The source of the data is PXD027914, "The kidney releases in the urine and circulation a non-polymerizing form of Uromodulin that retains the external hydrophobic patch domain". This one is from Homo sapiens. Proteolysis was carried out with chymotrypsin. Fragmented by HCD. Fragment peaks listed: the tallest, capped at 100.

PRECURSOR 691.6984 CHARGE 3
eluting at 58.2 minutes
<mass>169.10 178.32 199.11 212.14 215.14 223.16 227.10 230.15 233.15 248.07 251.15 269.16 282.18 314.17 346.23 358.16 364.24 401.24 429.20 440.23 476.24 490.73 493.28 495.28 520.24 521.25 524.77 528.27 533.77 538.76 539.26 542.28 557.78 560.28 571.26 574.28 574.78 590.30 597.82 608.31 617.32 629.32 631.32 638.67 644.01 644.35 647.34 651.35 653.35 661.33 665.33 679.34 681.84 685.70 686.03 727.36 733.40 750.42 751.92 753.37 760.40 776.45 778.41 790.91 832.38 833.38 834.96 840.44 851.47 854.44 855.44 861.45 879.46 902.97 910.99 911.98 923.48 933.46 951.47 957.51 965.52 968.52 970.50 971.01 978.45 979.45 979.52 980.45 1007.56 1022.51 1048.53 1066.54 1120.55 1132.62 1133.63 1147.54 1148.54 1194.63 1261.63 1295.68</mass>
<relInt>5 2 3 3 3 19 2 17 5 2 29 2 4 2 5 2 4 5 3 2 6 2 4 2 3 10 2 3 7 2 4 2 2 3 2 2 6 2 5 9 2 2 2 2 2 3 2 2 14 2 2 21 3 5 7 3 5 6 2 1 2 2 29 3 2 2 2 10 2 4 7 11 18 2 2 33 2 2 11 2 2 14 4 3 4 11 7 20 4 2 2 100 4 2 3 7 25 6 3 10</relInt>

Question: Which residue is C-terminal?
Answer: Proline [P].

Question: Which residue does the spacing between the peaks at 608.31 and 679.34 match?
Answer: The distance between the peaks is 71.03, which fits the residue mass of alanine (A), 71.04.

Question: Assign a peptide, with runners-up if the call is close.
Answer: HLLEDAVTKPELRPC(+57.02)PTP
Confidence: firm
Alternative assignments: none in contention

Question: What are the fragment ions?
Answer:
- y3, 314.17
- y5, 571.26
- y6, 727.36
- y7, 840.44
- y9, 1066.54
- y9²⁺, 533.77
- y10, 1194.63
- y10²⁺, 597.82
- y11, 1295.68
- y13²⁺, 733.40
- y14²⁺, 790.91
- y15²⁺, 855.44
- y16²⁺, 911.98
- y17²⁺, 968.52
- b2, 251.15
- b3, 364.24
- b4, 493.28
- b5, 608.31
- b6, 679.34
- b7, 778.41
- b8, 879.46
- b8²⁺, 440.23
- b9, 1007.56
- b13²⁺, 751.92
- b17²⁺, 979.52
- y2-H2O, 199.11
- y8-H2O, 951.47
- y8-H2O²⁺, 476.24
- y9-H2O, 1048.53
- y9-H2O²⁺, 524.77
- y16-H2O²⁺, 902.97
- b3-H2O, 346.23
- b5-H2O, 590.30
- b6-H2O, 661.33
- b7-H2O, 760.40
- b8-H2O, 861.45
- b9-H2O²⁺, 495.28
- b17-NH3²⁺, 971.01
- a2, 223.16
- a6, 651.35
- a7, 750.42
- a8, 851.47
- precursor-H2O³⁺, 685.70
- precursor-NH3³⁺, 686.03
- internal-TK-H2O, 212.14
- internal-PE, 227.10
- internal-TK, 230.15
- internal-LED, 358.16
- internal-LEDA, 429.20
- internal-PELRPC(+57.02), 753.37

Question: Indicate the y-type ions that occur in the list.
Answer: y3, y5, y6, y7, y9, y10, y11, y13, y14, y15, y16 and y17.

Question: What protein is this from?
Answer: Agrin (AGRN, O00468), residues 2051 to 2068.

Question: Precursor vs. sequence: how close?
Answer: The theoretical value, m/z 691.6981, yields a relative error of +0.4 ppm.

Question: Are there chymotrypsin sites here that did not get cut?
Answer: Number missed: 3, directly after L2, L3 and L12.